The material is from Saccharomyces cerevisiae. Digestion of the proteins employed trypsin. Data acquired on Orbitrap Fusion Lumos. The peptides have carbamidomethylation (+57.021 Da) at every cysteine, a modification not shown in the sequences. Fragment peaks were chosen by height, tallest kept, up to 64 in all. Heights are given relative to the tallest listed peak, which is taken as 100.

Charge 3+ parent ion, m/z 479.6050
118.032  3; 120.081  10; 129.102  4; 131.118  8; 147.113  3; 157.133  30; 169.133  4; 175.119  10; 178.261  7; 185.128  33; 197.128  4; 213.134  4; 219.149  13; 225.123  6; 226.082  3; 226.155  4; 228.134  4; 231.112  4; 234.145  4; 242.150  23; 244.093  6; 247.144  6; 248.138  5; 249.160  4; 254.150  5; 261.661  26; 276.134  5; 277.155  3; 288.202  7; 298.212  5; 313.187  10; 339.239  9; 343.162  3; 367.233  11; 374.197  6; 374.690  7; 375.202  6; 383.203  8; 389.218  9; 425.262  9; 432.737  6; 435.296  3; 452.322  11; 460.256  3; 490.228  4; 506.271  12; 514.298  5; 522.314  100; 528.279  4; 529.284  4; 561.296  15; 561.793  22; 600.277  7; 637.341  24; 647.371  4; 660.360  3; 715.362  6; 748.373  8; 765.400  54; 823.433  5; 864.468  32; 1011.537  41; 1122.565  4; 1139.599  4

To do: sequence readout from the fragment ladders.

Precursor m/z = 479.6050, charge = 3+, neutral mass = 1435.793 Da.

y-ion series, C-terminus onward, starting at 19.018 (water plus a proton):
y1 175.119: +156.101 = R
y2 288.202: +113.083 = L/I
y3 425.262: +137.060 = H
y4 522.314: +97.052 = P
y5 637.341: +115.027 = D
y6 765.400: +128.059 = Q
y7 864.468: +99.068 = V
y8 1011.537: +147.069 = F
y9 1139.599: +128.062 = Q
MH+ exceeds the last y ion by 297.20, corresponding to a gap, not read here

b-ion ladder, read starting at the N-terminus, from a single proton (1.007):
b2 185.128: +184.121 = maybe A + L/I; order not shown
b3 298.212: +113.084 = L/I

So far the sequence reads {184.121}LQFVQDPHLR, with masses in place of the unread parts. Any L could be I.

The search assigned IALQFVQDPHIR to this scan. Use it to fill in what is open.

- IA: calculated 184.121, observed 184.121
Total: 1435.794 Da calculated, 1435.793 Da from the precursor.

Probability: 99%
Identified fragments:
y4 522.314
y6 765.400
y8 1011.537
b2 185.128
y7 864.468
a2 157.133
y4 2+ 261.661
y5 637.341
LQ internal 242.150
y9-NH3 2+ 561.793
y9-H2O 2+ 561.296
FV-CO internal 219.149
y8 2+ 506.271
ALQ internal 313.187
y1 175.119
immonium F 120.081
LQF internal 389.218
y3 425.262
y6 2+ 383.203
y6-NH3 748.373
y2 288.202
y6-NH3 2+ 374.690
QFV internal 375.202
y7 2+ 432.737
QD internal 244.093
y6-H2O 2+ 374.197
FV internal 247.144
QF-CO internal 248.138
QF internal 276.134
b3 298.212
FVQD internal 490.228
VQ internal 228.134
y9-NH3 1122.565
y9 1139.599
y3 2+ 213.134
ALQF internal 460.256
VQD internal 343.162